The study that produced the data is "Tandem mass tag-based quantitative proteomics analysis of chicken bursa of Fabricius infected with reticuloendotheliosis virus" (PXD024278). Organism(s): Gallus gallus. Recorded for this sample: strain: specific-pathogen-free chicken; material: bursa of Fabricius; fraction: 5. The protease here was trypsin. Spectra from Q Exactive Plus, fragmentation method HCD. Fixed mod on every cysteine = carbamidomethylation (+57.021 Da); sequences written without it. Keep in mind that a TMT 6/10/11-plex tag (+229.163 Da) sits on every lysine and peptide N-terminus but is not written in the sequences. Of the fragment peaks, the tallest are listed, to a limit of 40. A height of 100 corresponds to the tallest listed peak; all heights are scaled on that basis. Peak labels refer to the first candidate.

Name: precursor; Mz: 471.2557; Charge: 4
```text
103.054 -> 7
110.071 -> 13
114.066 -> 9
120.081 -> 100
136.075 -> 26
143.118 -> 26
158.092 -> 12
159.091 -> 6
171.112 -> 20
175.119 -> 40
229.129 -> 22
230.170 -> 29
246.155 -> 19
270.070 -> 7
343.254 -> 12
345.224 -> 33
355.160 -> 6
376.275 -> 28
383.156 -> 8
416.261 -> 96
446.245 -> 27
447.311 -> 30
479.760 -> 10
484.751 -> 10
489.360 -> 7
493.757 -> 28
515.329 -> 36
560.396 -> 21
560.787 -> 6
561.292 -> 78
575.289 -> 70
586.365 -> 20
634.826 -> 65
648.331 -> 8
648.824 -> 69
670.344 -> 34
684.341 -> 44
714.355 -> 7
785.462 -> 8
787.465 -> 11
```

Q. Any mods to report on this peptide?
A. Negative.

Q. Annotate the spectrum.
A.
| m/z | ion |
|---|---|
| 120.081 | imm(F) |
| 136.075 | imm(Y) |
| 143.118 | internal AV-28 |
| 158.092 | y1-17 |
| 171.112 | internal AV |
| 175.119 | y1 |
| 229.129 | y2-17 |
| 230.170 | tag ion |
| 246.155 | y2 |
| 345.224 | y3 |
| 416.261 | y4 |
| 446.245 | b2 |
| 484.751 | b7-18^2 |
| 493.757 | b7^2 |
| 515.329 | y5 |
| 575.289 | b3 |
| 586.365 | y6 |
| 648.824 | b9^2 |
| 684.341 | b10^2 |
| 714.355 | b4-17 |

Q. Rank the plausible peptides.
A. TDERPASYFAVAVAR 0.99